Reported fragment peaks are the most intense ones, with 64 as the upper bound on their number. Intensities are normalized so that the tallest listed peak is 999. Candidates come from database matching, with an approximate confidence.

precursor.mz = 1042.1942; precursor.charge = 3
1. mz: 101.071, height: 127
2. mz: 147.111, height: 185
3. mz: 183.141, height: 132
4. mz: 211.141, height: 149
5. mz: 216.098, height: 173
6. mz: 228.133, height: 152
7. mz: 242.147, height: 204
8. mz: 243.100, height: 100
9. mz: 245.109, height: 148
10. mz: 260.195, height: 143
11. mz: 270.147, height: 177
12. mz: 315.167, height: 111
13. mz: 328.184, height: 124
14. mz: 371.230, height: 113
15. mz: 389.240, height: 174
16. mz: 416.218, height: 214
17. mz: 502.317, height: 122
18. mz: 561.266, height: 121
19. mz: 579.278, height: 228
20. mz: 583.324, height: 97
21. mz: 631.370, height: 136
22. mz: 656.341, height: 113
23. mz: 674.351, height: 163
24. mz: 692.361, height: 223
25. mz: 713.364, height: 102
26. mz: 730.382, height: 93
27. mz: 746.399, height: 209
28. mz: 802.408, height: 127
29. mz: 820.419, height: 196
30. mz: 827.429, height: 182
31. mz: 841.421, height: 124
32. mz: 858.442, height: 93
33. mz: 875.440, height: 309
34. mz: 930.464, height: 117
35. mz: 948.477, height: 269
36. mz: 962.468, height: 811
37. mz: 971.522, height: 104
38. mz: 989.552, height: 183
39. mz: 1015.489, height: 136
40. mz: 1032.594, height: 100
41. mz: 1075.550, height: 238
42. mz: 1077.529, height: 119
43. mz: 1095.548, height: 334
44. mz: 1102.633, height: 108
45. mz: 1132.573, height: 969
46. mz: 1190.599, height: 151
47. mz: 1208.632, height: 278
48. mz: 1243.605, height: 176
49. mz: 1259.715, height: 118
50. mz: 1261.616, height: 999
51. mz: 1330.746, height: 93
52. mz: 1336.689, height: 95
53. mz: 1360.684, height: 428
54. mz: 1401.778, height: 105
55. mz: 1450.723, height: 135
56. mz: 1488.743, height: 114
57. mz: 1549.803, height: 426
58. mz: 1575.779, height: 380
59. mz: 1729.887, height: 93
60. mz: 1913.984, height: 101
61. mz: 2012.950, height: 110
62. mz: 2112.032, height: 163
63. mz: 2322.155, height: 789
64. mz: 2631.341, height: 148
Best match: TSVQYLQQFIQNVSQVEGLSEDEIELK - firm, 99%
Modified residues: none; Calculated mass: 3123.5612 Da; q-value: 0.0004; Stretches of unproven order: T1-Q4, E23-I24
Peak assignments:
  101.071 immonium Q
  147.111 y1
  216.098 int(SQ)
  228.133 int(VQ)
  260.195 y2
  270.147 b3-H2O
  315.167 int(SVQ)
  371.230 y3-H2O
  389.240 y3
  416.218 b4
  561.266 b5-H2O
  579.278 b5
  631.370 y5
  674.351 b6-H2O
  692.361 b6
  746.399 y6
  802.408 b7-H2O
  820.419 b7
  875.440 y7
  930.464 b8-H2O
  948.477 b8
  962.468 y8
  1075.550 y9
  1077.529 b9-H2O
  1095.548 b9
  1132.573 y10
  1208.632 b10
  1243.605 y11-H2O
  1261.616 y11
  1336.689 b11
  1360.684 y12
  1450.723 b12
  1488.743 y13
  1549.803 b13
  1575.779 y14

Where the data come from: Protease used: trypsin.